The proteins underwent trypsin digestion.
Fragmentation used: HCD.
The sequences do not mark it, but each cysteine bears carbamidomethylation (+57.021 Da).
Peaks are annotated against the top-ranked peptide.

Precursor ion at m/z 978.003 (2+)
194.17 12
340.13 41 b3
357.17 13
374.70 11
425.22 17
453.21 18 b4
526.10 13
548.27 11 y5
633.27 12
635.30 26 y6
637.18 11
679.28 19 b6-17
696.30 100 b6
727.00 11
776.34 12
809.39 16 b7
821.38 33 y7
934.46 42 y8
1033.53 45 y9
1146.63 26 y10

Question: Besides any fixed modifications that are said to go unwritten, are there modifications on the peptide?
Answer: Yes. To be listed: cyclisation to pyroglutamate on the N-terminus.

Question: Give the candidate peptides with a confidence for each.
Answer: (-17.03)-QNNLNELIVLWSGNTEK
Estimated confidence: 0.99

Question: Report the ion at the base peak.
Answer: The peak at m/z 696.30 is the ion b6, which here means the first 6 residues (QNNLNE), charge 1+.

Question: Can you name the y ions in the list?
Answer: y5, y6, y7, y8, y9 and y10.

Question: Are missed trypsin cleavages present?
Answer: Missed sites: 0.

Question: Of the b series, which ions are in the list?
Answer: b3, b4, b6 and b7.